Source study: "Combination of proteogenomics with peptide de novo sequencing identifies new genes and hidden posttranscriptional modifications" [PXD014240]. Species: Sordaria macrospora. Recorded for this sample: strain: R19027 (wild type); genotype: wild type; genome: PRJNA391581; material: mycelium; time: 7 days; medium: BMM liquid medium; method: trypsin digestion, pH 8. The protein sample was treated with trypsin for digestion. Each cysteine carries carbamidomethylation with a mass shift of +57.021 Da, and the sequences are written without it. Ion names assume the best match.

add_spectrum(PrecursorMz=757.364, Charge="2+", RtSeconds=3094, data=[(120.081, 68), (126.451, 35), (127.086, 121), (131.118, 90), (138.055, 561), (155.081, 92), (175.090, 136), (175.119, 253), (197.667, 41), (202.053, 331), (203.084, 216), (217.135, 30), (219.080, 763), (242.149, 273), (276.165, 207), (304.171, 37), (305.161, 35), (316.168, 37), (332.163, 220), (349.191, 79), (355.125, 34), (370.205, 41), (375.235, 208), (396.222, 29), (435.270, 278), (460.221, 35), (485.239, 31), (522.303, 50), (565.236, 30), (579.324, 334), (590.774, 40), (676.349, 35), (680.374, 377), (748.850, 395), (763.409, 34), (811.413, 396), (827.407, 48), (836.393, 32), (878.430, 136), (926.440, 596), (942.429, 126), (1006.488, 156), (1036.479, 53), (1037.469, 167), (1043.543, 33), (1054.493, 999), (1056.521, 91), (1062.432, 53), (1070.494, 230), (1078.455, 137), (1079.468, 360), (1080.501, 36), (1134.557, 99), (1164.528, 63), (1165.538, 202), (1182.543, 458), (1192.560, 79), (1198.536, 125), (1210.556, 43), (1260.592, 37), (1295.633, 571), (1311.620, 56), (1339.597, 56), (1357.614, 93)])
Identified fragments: 120.081 imm(F) | 155.081 b(2)-CH4SO | 175.119 y(1) | 219.080 b(2) | 242.149 int. LQ | 276.165 y(2) | 304.171 a(3) | 332.163 b(3) | 370.205 int. LQQ | 375.235 y(3) | 396.222 b(4)-CH4SO | 460.221 b(4) | 485.239 int. LQQD | 522.303 y(4) | 579.324 y(5) | 680.374 y(6) | 748.850 parent-NH3++ | 811.413 y(7) | 926.440 y(8) | 1036.479 y(9)-H2O | 1037.469 y(9)-NH3 | 1054.493 y(9) | 1165.538 y(10)-NH3 | 1182.543 y(10) | 1295.633 y(11) | 1339.597 b(12)
Candidate peptides:
1. AM(+15.99)LQQDMTGFVTR 0.99
Modifications: oxidation on M2; Monoisotopic mass: 1512.7065 Da; Matched intensity: 62%; Bonds covered: 11 of 12; Protein: Peptide hydrolase (SMACR_01126, A0A8S8ZU21); Residues: 272-284; Organism: Sordaria macrospora; Observed mass: 1512.713 Da; Order not fixed by the main ion series: A1-M2